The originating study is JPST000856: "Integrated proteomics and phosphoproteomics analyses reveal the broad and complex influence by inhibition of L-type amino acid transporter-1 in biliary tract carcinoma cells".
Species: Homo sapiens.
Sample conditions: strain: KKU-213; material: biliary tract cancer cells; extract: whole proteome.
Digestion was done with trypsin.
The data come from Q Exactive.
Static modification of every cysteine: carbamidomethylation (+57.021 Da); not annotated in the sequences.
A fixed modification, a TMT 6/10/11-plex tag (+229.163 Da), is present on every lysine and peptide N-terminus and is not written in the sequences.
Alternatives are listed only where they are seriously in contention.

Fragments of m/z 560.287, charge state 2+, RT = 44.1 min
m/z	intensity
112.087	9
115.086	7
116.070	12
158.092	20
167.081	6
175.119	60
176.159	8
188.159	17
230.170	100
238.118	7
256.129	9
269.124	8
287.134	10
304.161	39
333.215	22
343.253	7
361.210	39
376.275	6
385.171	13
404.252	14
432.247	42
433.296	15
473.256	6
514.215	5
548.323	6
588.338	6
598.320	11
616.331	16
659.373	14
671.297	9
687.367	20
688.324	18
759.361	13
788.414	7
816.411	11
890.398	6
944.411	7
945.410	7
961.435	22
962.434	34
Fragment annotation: [(175.119, "y1 +R"), (304.161, "y2 +E"), (688.324, "y6"), (759.361, "y7 +A"), (361.210, "b1 +M"), (432.247, "b2 +A"), (616.331, "b4 +PS"), (687.367, "b5 +A"), (816.411, "b6 +E"), (158.092, "y1-NH3"), (287.134, "y2-NH3"), (671.297, "y6-NH3"), (598.320, "b4-H2O"), (333.215, "a1"), (404.252, "a2"), (588.338, "a4"), (659.373, "a5"), (788.414, "a6"), (238.118, "APS-H2O internal"), (256.129, "APS internal"), (385.171, "PSAE internal"), (514.215, "PSAEE internal"), (112.087, "Imm-R-NH3"), (230.170, "intact tag")]
ID: MAPSAEER
Match confidence: high, 99%
Modifications: only the fixed ones
Chemical formula: C43[13C]4H79N12[15N]O16S
Calculated mass: 1118.5593 Da
Bond coverage: 6 of 7
Taxon: Homo sapiens
Neutral mass: 1118.559 Da
Order not shown by the fragments: P3-S4